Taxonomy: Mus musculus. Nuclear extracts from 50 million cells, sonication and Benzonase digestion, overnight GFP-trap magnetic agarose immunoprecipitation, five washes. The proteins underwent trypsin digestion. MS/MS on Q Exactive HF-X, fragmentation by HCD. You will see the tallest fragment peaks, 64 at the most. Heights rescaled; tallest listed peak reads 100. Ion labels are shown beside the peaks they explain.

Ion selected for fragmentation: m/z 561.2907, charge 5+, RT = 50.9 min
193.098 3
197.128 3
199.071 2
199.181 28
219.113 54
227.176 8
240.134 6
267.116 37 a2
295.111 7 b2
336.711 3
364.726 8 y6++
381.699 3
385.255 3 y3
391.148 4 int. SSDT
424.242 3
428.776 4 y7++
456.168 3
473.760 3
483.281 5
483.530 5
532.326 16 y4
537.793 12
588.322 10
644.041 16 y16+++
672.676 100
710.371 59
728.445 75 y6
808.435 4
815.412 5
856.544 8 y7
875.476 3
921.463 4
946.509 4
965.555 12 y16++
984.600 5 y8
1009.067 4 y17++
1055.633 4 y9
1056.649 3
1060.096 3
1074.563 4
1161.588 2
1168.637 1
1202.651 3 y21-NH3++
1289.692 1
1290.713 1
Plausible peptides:
* YMSSDTTSPELREHLAQKPVFLPR (confidence 90%)
Precursor error: +0.0 ppm | Intensity explained: 37% | Backbone bonds with an ion: 9 of 23 | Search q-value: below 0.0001 | Measured neutral mass: 2801.417 Da | Order not fixed by the main ion series: Y1-M2, S3-T7, P9-L15, P19-V20, L22-R24